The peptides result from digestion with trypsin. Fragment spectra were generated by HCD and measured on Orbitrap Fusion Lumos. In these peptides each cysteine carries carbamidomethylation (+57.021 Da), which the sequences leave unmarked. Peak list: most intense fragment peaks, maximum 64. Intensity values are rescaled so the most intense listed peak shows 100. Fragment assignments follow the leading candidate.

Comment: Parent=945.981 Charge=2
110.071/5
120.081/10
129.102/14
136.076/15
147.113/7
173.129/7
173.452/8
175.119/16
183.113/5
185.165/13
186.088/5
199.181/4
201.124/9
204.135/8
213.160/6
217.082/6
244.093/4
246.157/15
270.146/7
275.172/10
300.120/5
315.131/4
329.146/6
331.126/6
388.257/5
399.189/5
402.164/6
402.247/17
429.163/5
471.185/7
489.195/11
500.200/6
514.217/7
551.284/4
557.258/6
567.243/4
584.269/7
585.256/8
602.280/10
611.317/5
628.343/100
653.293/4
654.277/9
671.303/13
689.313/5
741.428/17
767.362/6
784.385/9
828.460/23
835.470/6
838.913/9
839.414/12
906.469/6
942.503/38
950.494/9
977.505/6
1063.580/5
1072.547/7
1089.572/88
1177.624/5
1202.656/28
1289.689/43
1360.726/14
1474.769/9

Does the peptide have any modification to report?
None to report.

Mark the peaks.
- y6+, 628.343
- y10+, 1089.572
- y12+, 1289.689
- y9+, 942.503
- y11+, 1202.656
- y8+, 828.460
- y4+, 402.247
- y7+, 741.428
- y1+, 175.119
- y2+, 246.157
- y13+, 1360.726
- b7-H2O+, 671.303
- F immonium, 120.081
- b6+, 602.280
- b8-H2O+, 784.385
- y14+, 1474.769
- b2+, 201.124
- b6-NH3+, 585.256
- y10-NH3+, 1072.547
- b3-H2O+, 270.146
- a2+, 173.129
- b5-NH3+, 514.217
- b6-H2O+, 584.269
- int. SEN, 331.126
- int. SE, 217.082
- int. SENA, 402.164
- b2-H2O+, 183.113
- b7+, 689.313
- b4-H2O+, 399.189
- int. NA, 186.088
- y6-NH3+, 611.317
- int. EN, 244.093
- int. ENA, 315.131

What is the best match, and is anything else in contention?
1. LSSENASIFNSLPEGVAR (secure)
Apparently also in the isolation window: VIPSDEANLDGLNYIAGK, charge 2, m/z 944.99; its peaks: y1+ 147.113, y2+ 204.135, b2+ 213.160, y3+ 275.172, y4+ 388.257, y8+ 835.470, y9+ 950.494, y10+ 1063.580, y11+ 1177.624